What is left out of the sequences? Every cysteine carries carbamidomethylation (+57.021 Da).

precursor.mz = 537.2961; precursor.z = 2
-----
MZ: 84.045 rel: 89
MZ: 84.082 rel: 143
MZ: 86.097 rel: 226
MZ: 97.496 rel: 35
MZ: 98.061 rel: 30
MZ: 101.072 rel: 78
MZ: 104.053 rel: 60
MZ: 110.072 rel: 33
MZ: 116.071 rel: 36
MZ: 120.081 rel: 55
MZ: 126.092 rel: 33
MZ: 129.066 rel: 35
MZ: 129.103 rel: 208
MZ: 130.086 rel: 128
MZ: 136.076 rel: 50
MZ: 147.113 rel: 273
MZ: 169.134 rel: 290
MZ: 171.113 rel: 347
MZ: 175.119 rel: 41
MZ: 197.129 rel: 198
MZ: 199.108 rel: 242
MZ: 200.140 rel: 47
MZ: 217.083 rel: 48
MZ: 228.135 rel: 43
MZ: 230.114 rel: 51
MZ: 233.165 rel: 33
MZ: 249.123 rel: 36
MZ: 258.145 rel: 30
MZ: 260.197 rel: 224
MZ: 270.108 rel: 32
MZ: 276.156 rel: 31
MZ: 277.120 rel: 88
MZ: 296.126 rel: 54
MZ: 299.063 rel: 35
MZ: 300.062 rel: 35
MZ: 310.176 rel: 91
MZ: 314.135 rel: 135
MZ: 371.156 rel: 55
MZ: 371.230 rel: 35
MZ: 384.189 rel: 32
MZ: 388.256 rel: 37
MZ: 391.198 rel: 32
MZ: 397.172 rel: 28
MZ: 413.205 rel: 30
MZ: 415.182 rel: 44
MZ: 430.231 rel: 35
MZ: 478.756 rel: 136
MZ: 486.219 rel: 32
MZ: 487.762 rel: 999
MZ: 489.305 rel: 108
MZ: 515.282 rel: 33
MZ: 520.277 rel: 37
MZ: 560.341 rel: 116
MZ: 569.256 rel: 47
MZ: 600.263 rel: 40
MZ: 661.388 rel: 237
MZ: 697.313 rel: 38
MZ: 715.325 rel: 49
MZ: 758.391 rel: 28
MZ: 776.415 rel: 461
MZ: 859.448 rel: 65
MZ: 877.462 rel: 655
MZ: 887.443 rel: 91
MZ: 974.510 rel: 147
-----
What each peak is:
84.045 Imm-Q-NH3
84.082 Imm-K-NH3
86.097 Imm-L/I
101.072 Imm-Q
129.103 y1-H2O
130.086 y1-NH3
147.113 y1
169.134 a2
171.113 int. PT-CO
197.129 b2
199.108 int. PT
217.083 int. TD
230.114 int. TQ
260.197 y2
296.126 int. PTD-H2O
314.135 int. PTD
371.230 y3-NH3
388.256 y3
413.205 b4
415.182 int. PTDT
430.231 y8-H2O++
478.756 y9-H2O++
486.219 int. PTDTA
487.762 y9++
489.305 y4
560.341 y5
661.388 y6
776.415 y7
859.448 y8-H2O
877.462 y8
974.510 y9
Likeliest peptide: VPTDTATQLK (confidence 0.99)
PTMs: none
Elemental formula: C46H80N12O17
Calculated monoisotopic mass: 1072.5764 Da
Error: +1.1 ppm
Intensity explained: 81%
Bonds covered: 9 of 9
Neutral mass: 1072.578 Da
Residues the ladder does not order: none

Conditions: Digested with trypsin. The experiment used HCD for fragmentation.